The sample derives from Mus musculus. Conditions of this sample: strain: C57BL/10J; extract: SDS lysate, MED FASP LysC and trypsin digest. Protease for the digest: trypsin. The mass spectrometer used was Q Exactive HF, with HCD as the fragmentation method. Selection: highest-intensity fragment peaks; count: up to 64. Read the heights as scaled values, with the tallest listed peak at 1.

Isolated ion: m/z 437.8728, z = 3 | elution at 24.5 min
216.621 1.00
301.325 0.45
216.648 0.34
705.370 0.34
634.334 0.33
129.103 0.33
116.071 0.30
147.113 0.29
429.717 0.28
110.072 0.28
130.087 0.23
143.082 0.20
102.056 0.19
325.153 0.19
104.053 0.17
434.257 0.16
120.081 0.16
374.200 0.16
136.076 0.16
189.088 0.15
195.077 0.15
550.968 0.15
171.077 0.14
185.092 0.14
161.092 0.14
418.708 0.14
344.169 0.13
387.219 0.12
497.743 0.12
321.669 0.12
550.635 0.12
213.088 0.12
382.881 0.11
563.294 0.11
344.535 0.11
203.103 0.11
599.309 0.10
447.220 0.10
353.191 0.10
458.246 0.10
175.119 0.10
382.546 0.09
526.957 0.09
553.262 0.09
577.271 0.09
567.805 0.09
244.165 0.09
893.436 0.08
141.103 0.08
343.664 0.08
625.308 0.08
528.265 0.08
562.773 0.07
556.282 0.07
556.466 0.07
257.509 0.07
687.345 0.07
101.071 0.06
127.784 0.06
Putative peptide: STETGMAAEMRK
How sure: 99%
Modifications: none; Formula: C51H90N16O20S2; Share of listed intensity explained: 33%; Bond coverage: 9 of 11; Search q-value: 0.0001; Source protein: Regulating synaptic membrane exocytosis protein 1 (Rims1, Q99NE5); Location: 1240-1251; Organism: Mus musculus; Neutral mass: 1310.597 Da; Order taken from the database: S1-T2, M10-R11
Labelled peaks: 102.06 = imm E, 104.05 = imm M, 129.10 = y1-H2O, 130.09 = y1-NH3, 147.11 = y1, 161.09 = a2, 171.08 = b2-H2O, 189.09 = b2, 353.19 = y6++, 418.71 = y7++, 434.26 = y3, 447.22 = y8++, 497.74 = y9++, 553.26 = y10-H2O++, 563.29 = y4, 634.33 = y5, 705.37 = y6, 893.44 = y8